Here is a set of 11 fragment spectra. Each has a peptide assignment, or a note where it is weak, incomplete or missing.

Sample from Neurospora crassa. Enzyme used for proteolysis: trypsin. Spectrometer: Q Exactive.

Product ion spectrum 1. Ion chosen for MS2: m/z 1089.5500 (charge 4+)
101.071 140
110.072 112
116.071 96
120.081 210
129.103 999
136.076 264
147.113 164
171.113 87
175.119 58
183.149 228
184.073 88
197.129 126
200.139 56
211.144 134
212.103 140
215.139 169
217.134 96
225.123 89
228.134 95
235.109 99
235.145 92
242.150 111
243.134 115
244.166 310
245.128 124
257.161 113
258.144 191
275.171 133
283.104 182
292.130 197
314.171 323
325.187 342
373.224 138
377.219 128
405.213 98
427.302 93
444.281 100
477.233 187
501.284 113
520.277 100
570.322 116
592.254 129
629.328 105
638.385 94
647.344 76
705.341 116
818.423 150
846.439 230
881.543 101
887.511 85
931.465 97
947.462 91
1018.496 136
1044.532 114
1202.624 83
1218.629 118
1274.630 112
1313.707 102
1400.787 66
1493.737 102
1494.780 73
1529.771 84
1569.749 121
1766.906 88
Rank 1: KVNIDFEPFKPINTSLYLC(+57.02)DNKFHTEALAELLDSDQK as its M+2 isotope (prob. 65%); alternatively KVNIDFEPFKPIN(+0.98)TSLYLC(+57.02)DNKFHTEALAELLDSDQK as its M+1 isotope (prob. 10%); alternatively KVNIDFEPFKPINTSLYLC(+57.02)DN(+0.98)KFHTEALAELLDSDQK as its M+1 isotope (prob. 10%)
Precursor neutral mass: 4354.171 Da (M+2 peak)
Annotation (first sequence): 147.113 = y1 +K; 275.171 = y2 +Q; 477.233 = y4 +SD; 592.254 = y5 +D; 705.341 = y6 +L; 818.423 = y7 +L; 947.462 = y8 +E; 1018.496 = y9 +A; 1202.624 = y11 +AL; 1569.749 = y14 +HTE; 570.322 = b5; 846.439 = b7 +FE; 1218.629 = b10 +PFK; 129.103 = y1-H2O; 257.161 = y2-H2O; 258.144 = y2-NH3; 211.144 = b2-NH3; 325.187 = b3-NH3; 314.171 = internal EAL; 373.224 = internal PFK; 101.071 = immonium Q; 110.072 = immonium H; 120.081 = immonium F; 136.076 = immonium Y

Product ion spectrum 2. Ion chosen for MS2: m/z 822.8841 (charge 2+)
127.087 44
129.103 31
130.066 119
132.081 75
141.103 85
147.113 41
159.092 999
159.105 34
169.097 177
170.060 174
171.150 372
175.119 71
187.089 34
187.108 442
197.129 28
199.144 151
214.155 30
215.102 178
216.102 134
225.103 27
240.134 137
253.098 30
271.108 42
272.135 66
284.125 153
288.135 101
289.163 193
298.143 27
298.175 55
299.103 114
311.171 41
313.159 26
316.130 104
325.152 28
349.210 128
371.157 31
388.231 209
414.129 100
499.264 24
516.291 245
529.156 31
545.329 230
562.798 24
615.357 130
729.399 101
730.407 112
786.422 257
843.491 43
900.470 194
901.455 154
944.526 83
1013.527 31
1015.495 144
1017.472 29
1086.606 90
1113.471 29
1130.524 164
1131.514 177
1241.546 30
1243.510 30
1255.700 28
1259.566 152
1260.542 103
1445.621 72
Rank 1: VVWEDDNGNVQVNR as its M+1 isotope (prob. 75%)
Precursor neutral mass: 1643.754 Da (M+1 peak)
Annotation: 175.119 = y1 +R; 289.163 = y2 +N; 388.231 = y3 +V; 516.291 = y4 +Q; 615.357 = y5 +V; 729.399 = y6 +N; 786.422 = y7 +G; 900.470 = y8 +N; 1015.495 = y9 +D; 1130.524 = y10 +D; 1259.566 = y11 +E; 199.144 = b2 +VV; 272.135 = y2-NH3; 499.264 = y4-NH3; 1241.546 = y11-H2O; 171.150 = a2; 288.135 = internal WE-CO; 316.130 = internal WE; 159.092 = immonium W; 730.407 = y6 13C

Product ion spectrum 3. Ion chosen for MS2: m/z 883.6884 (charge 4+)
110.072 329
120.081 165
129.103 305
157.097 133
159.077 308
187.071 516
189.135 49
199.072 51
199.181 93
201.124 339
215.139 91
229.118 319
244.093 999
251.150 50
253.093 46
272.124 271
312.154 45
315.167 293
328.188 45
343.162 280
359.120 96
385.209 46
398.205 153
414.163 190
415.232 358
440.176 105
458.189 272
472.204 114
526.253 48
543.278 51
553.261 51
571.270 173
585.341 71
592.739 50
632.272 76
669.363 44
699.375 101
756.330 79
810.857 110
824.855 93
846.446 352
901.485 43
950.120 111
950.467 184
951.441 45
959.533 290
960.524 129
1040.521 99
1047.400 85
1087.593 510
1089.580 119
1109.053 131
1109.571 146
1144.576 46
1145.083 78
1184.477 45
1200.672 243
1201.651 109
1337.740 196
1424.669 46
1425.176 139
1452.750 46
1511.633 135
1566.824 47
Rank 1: DAGVDIIPSNDFAHYDHVLDHIQLFNAVPER(+14.02) (prob. 45%); alternatively DAGVDIIPSNDFAHYDHVLDHIQLFNAVPE(+14.02)R (prob. 45%)
Precursor neutral mass: 3530.724 Da
Annotation (first sequence): 189.135 = y1 +R(+14.02); 415.232 = y3 +PE; 585.341 = y5 +AV; 699.375 = y6 +N; 846.446 = y7 +F; 959.533 = y8 +L; 1087.593 = y9 +Q; 1200.672 = y10 +I; 1337.740 = y11 +H; 669.363 = y11²⁺; 1452.750 = y12 +D; 901.485 = y15²⁺ +HVL; 1040.521 = y17²⁺ +YD; 1109.053 = y18²⁺ +H; 1144.576 = y19²⁺ +A; 1424.669 = y24²⁺; 950.120 = y24³⁺; 187.071 = b2 +DA; 244.093 = b3 +G; 343.162 = b4 +V; 458.189 = b5 +D; 571.270 = b6 +I; 398.205 = y3-NH3; 440.176 = b5-H2O; 553.261 = b6-H2O; 159.077 = a2; 315.167 = a4; 543.278 = a6; 129.103 = internal GV-CO; 157.097 = internal GV; 201.124 = internal DI-CO; 229.118 = internal DI; 251.150 = internal HI; 253.093 = internal DH; 272.124 = internal GVD; 328.188 = internal VDI; 385.209 = internal GVDI; 414.163 = internal PSND; 110.072 = immonium H; 120.081 = immonium F; 1145.083 = y19²⁺ 13C; 1425.176 = y24²⁺ 13C

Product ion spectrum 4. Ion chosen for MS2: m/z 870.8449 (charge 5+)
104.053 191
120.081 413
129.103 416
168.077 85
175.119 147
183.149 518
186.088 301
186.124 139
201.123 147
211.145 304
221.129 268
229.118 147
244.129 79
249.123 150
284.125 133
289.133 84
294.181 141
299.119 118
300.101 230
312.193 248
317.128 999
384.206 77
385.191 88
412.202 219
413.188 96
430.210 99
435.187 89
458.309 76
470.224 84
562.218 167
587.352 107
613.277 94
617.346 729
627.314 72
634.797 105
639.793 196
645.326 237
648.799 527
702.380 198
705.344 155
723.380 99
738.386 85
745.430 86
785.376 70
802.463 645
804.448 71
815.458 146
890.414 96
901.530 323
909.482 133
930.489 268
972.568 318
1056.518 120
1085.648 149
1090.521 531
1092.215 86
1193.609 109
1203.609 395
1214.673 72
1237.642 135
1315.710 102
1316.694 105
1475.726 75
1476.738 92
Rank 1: QGMLPLTFADPADYDKISPEDKVDILC(+57.02)TELAVGKPITMR as its M+2 isotope (prob. 90%)
Modifications: carbamidomethylation on C27 | Bond coverage: 13 of 38 | Precursor neutral mass: 4349.188 Da (M+2 peak)
Annotation: 175.119 = y1 +R; 617.346 = y5; 745.430 = y6 +K; 802.463 = y7 +G; 901.530 = y8 +V; 972.568 = y9 +A; 1085.648 = y10 +L; 1214.673 = y11 +E; 738.386 = y13²⁺ +C(+57.02)T; 1092.215 = y29³⁺; 186.088 = b2 +QG; 317.128 = b3 +M; 430.210 = b4 +L; 168.077 = b2-H2O; 299.119 = b3-H2O; 300.101 = b3-NH3; 412.202 = b4-H2O; 413.188 = b4-NH3; 723.380 = b7-H2O; 1056.518 = b10-H2O; 289.133 = a3; 183.149 = internal LP-CO; 186.124 = internal GK; 201.123 = internal IS; 211.145 = internal LP; 221.129 = internal TF-CO; 229.118 = internal DI; 244.129 = internal DK; 249.123 = internal TF; 284.125 = internal ADP; 294.181 = internal PLT-H2O; 312.193 = internal PLT; 435.187 = internal TFAD; 470.224 = internal PEDK; 562.218 = internal PADYD; 645.326 = internal PLTFAD; 104.053 = immonium M; 120.081 = immonium F

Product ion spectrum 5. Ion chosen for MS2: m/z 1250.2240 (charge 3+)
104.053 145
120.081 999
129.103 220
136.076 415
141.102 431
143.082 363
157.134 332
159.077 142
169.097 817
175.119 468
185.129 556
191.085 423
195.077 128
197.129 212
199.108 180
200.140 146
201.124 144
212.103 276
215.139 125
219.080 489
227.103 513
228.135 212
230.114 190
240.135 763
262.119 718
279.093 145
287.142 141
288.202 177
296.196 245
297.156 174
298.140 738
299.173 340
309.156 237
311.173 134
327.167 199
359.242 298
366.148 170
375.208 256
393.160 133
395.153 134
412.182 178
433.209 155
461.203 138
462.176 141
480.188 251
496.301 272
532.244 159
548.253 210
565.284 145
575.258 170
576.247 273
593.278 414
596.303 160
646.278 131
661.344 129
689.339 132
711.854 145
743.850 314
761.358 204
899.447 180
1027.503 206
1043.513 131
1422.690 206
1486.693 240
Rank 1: SMFNLLC(+57.02)VSETAQS(+79.97)PVTGASTPM(+15.99)SQGASANMHALR as its M+1 isotope (prob. 40%); alternatively SMFNLLC(+57.02)VSETAQSPVTGAST(+79.97)PM(+15.99)SQGASANMHALR as its M+1 isotope (prob. 20%); alternatively SMFNLLC(+57.02)VSETAQSPVTGAS(+79.97)TPM(+15.99)SQGASANMHALR as its M+1 isotope (prob. 10%); alternatively SMFNLLC(+57.02)VS(+79.97)ETAQSPVTGASTPM(+15.99)SQGASANMHALR as its M+1 isotope (prob. 5%)
Precursor neutral mass: 3747.650 Da (M+1 peak)
Annotation (first sequence): 175.119 = y1 +R; 288.202 = y2 +L; 359.242 = y3 +A; 496.301 = y4 +H; 899.447 = y8; 1027.503 = y10 +GA; 1486.693 = y14; 743.850 = y14²⁺; 219.080 = b2 +SM; 366.148 = b3 +F; 480.188 = b4 +N; 593.278 = b5 +L; 1422.690 = y14-CH4SO; 711.854 = y14-CH4SO²⁺; 462.176 = b4-H2O; 575.258 = b5-H2O; 576.247 = b5-NH3; 689.339 = b6-NH3; 191.085 = a2; 565.284 = a5; 212.103 = internal TGA-H2O; 230.114 = internal TGA; 393.160 = internal MFN; 104.053 = immonium M; 120.081 = immonium F

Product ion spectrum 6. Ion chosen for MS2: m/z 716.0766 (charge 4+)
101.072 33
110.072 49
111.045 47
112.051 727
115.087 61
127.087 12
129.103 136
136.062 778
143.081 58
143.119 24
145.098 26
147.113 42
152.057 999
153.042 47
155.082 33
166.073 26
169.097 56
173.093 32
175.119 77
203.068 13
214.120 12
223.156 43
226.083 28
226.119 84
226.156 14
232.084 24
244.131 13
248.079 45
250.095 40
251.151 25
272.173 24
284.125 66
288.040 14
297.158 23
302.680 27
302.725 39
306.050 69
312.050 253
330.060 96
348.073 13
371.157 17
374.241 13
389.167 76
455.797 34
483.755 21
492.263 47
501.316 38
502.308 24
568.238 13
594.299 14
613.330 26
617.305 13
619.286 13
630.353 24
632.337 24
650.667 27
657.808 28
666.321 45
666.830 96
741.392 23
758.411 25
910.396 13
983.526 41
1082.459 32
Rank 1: T(+79.97)M(+15.99)THTATSNTNPPPSNQPQQQQGGIK as its M+2 isotope (prob. 20%); alternatively TM(+15.99)THTATSNT(+79.97)NPPPSNQPQQQQGGIK as its M+2 isotope (prob. 15%); alternatively TM(+15.99)THT(+79.97)ATSNTNPPPSNQPQQQQGGIK as its M+2 isotope (prob. 15%); alternatively TM(+15.99)THTATS(+79.97)NTNPPPSNQPQQQQGGIK as its M+2 isotope (prob. 10%)
Precursor neutral mass: 2860.277 Da (M+2 peak)
Annotation (first sequence): 147.113 = y1 +K; 374.241 = y4 +GGI; 502.308 = y5 +Q; 630.353 = y6 +Q; 758.411 = y7 +Q; 983.526 = y9 +PQ; 492.263 = y9²⁺; 613.330 = y11²⁺ +NQ; 129.103 = y1-H2O; 741.392 = y7-NH3; 483.755 = y9-NH3²⁺; 101.072 = immonium Q; 110.072 = immonium H

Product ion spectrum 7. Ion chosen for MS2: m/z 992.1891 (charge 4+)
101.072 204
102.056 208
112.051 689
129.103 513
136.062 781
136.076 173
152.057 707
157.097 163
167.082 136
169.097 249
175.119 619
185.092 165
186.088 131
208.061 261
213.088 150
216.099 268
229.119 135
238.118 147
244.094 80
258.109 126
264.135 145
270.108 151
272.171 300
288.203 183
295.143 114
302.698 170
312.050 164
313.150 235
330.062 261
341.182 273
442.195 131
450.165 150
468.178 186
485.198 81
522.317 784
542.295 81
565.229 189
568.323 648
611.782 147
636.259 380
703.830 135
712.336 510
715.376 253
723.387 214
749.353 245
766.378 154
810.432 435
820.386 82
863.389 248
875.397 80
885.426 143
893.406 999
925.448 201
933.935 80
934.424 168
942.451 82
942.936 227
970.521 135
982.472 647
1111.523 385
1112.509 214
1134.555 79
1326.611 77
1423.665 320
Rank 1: QGTES(+79.97)PALATSST(+79.97)PDKPASLAAGNEPSQEGDSSNPHIR as its M+1 isotope (prob. 30%); alternatively QGTES(+79.97)PALATSSTPDKPAS(+79.97)LAAGNEPSQEGDSSNPHIR as its M+1 isotope (prob. 15%); alternatively QGTES(+79.97)PALATSS(+79.97)TPDKPASLAAGNEPSQEGDSSNPHIR as its M+1 isotope (prob. 10%); alternatively QGTES(+79.97)PALATS(+79.97)STPDKPASLAAGNEPSQEGDSSNPHIR as its M+1 isotope (prob. 10%)
Precursor neutral mass: 3964.727 Da (M+1 peak)
Annotation (first sequence): 175.119 = y1 +R; 288.203 = y2 +I; 522.317 = y4 +PH; 723.387 = y6 +SN; 810.432 = y7 +S; 925.448 = y8 +D; 982.472 = y9 +G; 1111.523 = y10 +E; 1326.611 = y12 +SQ; 1423.665 = y13 +P; 712.336 = y13²⁺; 186.088 = b2 +QG; 611.782 = y11-NH3²⁺; 703.830 = y13-NH3²⁺; 270.108 = b3-NH3; 485.198 = b5-H3PO4; 766.378 = b8-H3PO4; 1112.509 = b12-H3PO4; 101.072 = a1; 295.143 = internal PSQ-H2O; 313.150 = internal PSQ; 341.182 = internal PDK; 442.195 = internal EPSQ; 102.056 = immonium E

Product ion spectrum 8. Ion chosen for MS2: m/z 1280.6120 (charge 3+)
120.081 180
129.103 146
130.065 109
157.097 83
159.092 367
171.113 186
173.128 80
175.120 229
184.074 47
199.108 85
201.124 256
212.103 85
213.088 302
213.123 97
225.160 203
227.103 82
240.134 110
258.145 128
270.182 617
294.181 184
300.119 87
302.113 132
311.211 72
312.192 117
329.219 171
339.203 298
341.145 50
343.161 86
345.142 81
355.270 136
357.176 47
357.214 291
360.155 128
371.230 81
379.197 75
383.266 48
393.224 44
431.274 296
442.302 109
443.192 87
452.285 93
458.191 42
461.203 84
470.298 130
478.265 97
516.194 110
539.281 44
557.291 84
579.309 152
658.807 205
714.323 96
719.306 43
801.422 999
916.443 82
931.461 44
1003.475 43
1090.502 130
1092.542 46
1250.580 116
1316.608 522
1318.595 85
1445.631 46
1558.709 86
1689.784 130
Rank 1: LGVLSPDFTPNYTNEFLDWALQPESSDPTGDQKR as its M+2 isotope (prob. 45%); alternatively LGVLSPDFTPNYTNEFLDWALQ(+0.98)PESSDPTGDQKR as its M+1 isotope (prob. 20%); alternatively LGVLSPDFTPNYTN(+0.98)EFLDWALQPESSDPTGDQKR as its M+1 isotope (prob. 15%); alternatively LGVLSPDFTPN(+0.98)YTNEFLDWALQPESSDPTGDQKR as its M+1 isotope (prob. 10%)
Precursor neutral mass: 3838.814 Da (M+2 peak)
Annotation (first sequence): 175.120 = y1 +R; 431.274 = y3 +QK; 801.422 = y7; 916.443 = y8 +D; 1003.475 = y9 +S; 1090.502 = y10 +S; 1316.608 = y12 +PE; 658.807 = y12²⁺; 171.113 = b2 +LG; 270.182 = b3 +V; 383.266 = b4 +L; 470.298 = b5 +S; 714.323 = y13-NH3²⁺; 452.285 = b5-H2O; 355.270 = a4; 442.302 = a5; 129.103 = internal GV-CO; 157.097 = internal GV; 173.128 = internal LS-CO; 199.108 = internal TP; 201.124 = internal LS; 212.103 = internal PN; 213.088 = internal PD; 227.103 = internal PE; 300.119 = internal SPD; 302.113 = internal DW; 339.203 = internal LQP; 345.142 = internal TNE; 357.214 = internal GVLS; 360.155 = internal PDF; 461.203 = internal PDFT; 516.194 = internal PESSD; 120.081 = immonium F; 159.092 = immonium W

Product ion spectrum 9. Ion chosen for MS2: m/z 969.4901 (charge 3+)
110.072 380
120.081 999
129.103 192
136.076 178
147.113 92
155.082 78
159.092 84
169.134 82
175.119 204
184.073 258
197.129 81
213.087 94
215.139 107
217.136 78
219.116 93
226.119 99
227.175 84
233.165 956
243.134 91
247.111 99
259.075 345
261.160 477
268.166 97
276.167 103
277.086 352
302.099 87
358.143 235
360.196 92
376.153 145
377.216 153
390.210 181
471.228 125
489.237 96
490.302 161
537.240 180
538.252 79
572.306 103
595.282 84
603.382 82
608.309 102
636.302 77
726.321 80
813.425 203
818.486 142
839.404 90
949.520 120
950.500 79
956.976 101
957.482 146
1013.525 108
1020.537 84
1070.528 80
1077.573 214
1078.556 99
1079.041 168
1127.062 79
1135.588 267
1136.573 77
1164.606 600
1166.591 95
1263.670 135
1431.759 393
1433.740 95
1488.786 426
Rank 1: FLEM(+15.99)VLMLTADHGPAVSGAMNTIITTR as its M+1 isotope (prob. 99%)
Modifications: oxidation on M4 | Bond coverage: 21 of 26 | Precursor neutral mass: 2905.448 Da (M+1 peak)
Annotation: 175.119 = y1 +R; 276.167 = y2 +T; 377.216 = y3 +T; 490.302 = y4 +I; 603.382 = y5 +I; 818.486 = y7 +NT; 949.520 = y8 +M; 1020.537 = y9 +A; 1077.573 = y10 +G; 1164.606 = y11 +S; 1263.670 = y12 +V; 1431.759 = y14 +PA; 1488.786 = y15 +G; 813.425 = y16²⁺ +H; 956.976 = y19²⁺ +TAD; 1013.525 = y20²⁺ +L; 1079.041 = y21²⁺ +M; 1135.588 = y22²⁺ +L; 261.160 = b2 +FL; 390.210 = b3 +E; 537.240 = b4 +M(+15.99); 636.302 = b5 +V; 1070.528 = y21-NH3²⁺; 1127.062 = y22-NH3²⁺; 572.306 = b5-CH4SO; 233.165 = a2; 608.309 = a5; 155.082 = internal GP; 197.129 = internal LT-H2O; 215.139 = internal LT; 219.116 = internal M(+15.99)V-CO; 226.119 = internal GPA; 227.175 = internal II; 243.134 = internal LE; 247.111 = internal M(+15.99)V; 259.075 = internal EM(+15.99)-H2O; 268.166 = internal PAV; 277.086 = internal EM(+15.99); 358.143 = internal EM(+15.99)V-H2O; 360.196 = internal M(+15.99)VL; 376.153 = internal EM(+15.99)V; 489.237 = internal LEM(+15.99)V; 110.072 = immonium H; 120.081 = immonium F; 957.482 = y19²⁺ 13C

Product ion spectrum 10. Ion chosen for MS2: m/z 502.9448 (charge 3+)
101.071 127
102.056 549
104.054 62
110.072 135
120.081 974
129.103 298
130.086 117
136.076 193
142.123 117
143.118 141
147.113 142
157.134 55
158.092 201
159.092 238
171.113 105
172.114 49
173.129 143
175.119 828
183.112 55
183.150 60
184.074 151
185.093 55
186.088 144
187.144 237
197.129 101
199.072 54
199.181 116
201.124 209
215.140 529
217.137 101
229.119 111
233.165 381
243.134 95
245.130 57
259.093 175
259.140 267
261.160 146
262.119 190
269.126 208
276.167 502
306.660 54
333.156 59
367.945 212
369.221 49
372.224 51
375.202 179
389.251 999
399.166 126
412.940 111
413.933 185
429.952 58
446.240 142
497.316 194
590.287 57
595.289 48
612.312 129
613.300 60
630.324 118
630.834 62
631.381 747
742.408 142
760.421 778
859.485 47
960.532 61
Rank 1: no reliable match
Precursor neutral mass: 1505.813 Da

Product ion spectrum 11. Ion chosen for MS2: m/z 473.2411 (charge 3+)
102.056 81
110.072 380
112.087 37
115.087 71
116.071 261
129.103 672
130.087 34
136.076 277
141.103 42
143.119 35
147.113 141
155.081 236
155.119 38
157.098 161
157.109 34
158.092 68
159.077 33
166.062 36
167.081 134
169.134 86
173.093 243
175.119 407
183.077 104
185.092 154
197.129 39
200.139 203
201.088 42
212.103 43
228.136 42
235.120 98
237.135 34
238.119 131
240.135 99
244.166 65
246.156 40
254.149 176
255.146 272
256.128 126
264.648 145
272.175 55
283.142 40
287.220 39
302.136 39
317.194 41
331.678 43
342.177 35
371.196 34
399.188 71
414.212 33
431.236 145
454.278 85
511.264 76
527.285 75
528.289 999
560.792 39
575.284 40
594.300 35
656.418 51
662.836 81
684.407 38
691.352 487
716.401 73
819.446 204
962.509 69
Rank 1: EAPSAE(+14.02)KYPNAAR (prob. 90%)
Modifications: methylation on E6 | Bond coverage: 10 of 12 | Precursor neutral mass: 1416.701 Da
Annotation: 175.119 = y1 +R; 246.156 = y2 +A; 317.194 = y3 +A; 431.236 = y4 +N; 528.289 = y5 +P; 264.648 = y5²⁺; 691.352 = y6 +Y; 819.446 = y7 +K; 962.509 = y8 +E(+14.02); 560.792 = y10²⁺ +SA; 201.088 = b2 +EA; 157.109 = y1-H2O; 158.092 = y1-NH3; 414.212 = y4-NH3; 511.264 = y5-NH3; 183.077 = b2-H2O; 102.056 = a1; 173.093 = a2; 157.098 = internal PS-CO; 159.077 = internal SA; 167.081 = internal PS-H2O; 185.092 = internal PS; 212.103 = internal PN; 238.119 = internal APS-H2O; 256.128 = internal APS; 283.142 = internal PNA; 302.136 = internal SAE(+14.02); 399.188 = internal PSAE(+14.02); 527.285 = internal PSAE(+14.02)K; 112.087 = immonium R-NH3; 136.076 = immonium Y